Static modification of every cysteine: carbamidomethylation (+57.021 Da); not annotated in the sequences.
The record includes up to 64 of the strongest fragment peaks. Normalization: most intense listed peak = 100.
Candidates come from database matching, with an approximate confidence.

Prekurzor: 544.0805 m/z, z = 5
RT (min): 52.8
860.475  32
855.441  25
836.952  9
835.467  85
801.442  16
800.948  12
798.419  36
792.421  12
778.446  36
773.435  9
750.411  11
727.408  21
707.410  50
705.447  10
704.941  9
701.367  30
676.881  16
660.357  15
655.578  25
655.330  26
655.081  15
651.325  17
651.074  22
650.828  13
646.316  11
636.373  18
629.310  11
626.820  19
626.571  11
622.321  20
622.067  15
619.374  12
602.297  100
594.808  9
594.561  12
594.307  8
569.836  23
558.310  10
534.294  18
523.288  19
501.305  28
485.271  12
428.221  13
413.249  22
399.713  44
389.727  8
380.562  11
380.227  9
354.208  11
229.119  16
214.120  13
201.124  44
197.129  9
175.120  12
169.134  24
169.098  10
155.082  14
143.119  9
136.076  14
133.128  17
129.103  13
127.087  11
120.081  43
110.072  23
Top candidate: VNESSHYDLAFTDVHFKPGQIRR
Match confidence: 90%
Next best: n/a
Monoisotopic mass: 2715.3517 Da; Error: +5.3 ppm; Backbone bonds with an ion: 8 of 22; Protein match: Tripeptidyl-peptidase 2 (TPP2, P29144); Position in protein: 639-661; Species: Homo sapiens; Observed mass: 2715.366 Da; Order taken from the database: V1-N2, E3-A10, F16-R22
Fragment assignments:
ion	m/z
y1	175.120
y8(2+)	501.305
y9(2+)	569.836
y9(3+)	380.227
y10(2+)	619.374
y10(3+)	413.249
y11(2+)	676.881
y12(2+)	727.408
y12(3+)	485.271
y13(2+)	800.948
y13(3+)	534.294
b2	214.120
Imm-H	110.072
Imm-F	120.081
Imm-Y	136.076
y9(3+) isotope	380.562

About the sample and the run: Sample organism: Homo sapiens. Experimental condition: extract: whole proteome; method: triplex SILAC (light/medium/heavy), basic reversed-phase fractionation, Q Exactive; silac mix: light DMSO, medium lenalidomide 1 uM, heavy lenalidomide 10 uM; fraction: 12. The sample was digested using trypsin. Fragmentation was done with HCD.